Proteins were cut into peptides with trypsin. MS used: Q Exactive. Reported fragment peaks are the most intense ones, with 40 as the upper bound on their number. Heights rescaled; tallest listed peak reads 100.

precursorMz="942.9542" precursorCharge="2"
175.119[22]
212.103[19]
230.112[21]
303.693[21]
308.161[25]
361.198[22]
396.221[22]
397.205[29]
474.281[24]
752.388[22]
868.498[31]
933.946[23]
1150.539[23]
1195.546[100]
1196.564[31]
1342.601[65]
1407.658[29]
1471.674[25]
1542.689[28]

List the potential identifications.
  QTLAEFGEEQFMLWR 0.99

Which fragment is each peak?
y1: 175.119
b2-H2O: 212.103
b2: 230.112
y2: 361.198
b4-H2O: 396.221
b4-NH3: 397.205
y3: 474.281
y5: 752.388
prec-H2O²⁺: 933.946
y9: 1195.546
y10: 1342.601
y11: 1471.674
y12: 1542.689